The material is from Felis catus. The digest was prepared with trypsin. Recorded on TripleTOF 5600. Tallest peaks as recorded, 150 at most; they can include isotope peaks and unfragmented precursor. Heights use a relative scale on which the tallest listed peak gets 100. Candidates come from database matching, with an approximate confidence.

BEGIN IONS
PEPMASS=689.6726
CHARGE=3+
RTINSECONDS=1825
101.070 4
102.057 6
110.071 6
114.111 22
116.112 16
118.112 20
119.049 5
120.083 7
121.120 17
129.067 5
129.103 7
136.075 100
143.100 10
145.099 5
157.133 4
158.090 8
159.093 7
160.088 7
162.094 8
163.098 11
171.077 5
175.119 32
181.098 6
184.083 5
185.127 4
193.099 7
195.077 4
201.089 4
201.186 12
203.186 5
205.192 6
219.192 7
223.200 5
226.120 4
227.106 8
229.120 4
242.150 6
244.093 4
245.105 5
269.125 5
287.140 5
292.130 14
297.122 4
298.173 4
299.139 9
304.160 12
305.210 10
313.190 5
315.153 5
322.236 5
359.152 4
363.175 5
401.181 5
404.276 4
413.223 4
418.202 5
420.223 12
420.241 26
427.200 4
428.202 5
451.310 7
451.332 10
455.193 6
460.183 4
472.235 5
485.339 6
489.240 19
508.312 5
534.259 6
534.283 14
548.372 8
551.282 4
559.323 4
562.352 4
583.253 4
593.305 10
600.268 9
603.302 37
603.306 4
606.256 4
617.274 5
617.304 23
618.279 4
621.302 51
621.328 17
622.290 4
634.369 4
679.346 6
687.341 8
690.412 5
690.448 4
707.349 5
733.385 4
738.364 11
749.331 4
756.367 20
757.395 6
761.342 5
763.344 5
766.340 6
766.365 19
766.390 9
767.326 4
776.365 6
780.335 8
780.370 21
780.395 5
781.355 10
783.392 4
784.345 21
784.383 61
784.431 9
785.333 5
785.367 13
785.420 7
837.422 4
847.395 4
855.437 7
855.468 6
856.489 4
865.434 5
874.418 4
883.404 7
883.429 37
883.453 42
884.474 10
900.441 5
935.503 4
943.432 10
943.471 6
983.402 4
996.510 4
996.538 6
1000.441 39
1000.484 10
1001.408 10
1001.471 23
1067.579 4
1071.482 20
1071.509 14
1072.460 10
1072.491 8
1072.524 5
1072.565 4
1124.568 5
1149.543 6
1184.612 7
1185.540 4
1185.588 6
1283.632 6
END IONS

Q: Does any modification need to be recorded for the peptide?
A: Yes - an iTRAQ 8-plex tag on the N-terminus.

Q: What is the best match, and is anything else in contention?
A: [iTRAQ8plex]-DNSYVIAGYYQANER (confident, 99%)

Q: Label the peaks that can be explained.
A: 175.119 y1 +R, 304.160 y2 +E, 418.202 y3 +N, 489.240 y4 +A, 617.304 y5 +Q, 780.370 y6 +Y, 943.432 y7 +Y, 1000.441 y8 +G, 1071.482 y9 +A, 1283.632 y11 +VI, 420.241 b1 +[iTRAQ8plex]-D, 534.283 b2 +N, 621.302 b3 +S, 784.383 b4 +Y, 883.453 b5 +V, 996.538 b6 +I, 1067.579 b7 +A, 1124.568 b8 +G, 158.090 y1-17, 287.140 y2-17, 401.181 y3-17, 201.089 y3-17^2+, 600.268 y5-17, 763.344 y6-17, 603.302 b3-18, 766.365 b4-18, 865.434 b5-18, 129.067 AG internal, 157.133 IA-28 internal, 185.127 IA internal, 242.150 IAG internal, 244.093 NE internal, 292.130 YQ internal, 455.193 YYQ internal, 101.070 immonium Q, 136.075 immonium Y, 305.210 cleaved tag, 114.111 tag reporter, 116.112 tag reporter, 118.112 tag reporter, 121.120 tag reporter, 1072.491 y9 M+1

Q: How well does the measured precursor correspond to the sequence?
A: Against the calculated m/z of 689.6743, the error is -2.5 ppm.

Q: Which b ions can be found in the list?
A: b1, b2, b3, b4, b5, b6, b7 and b8.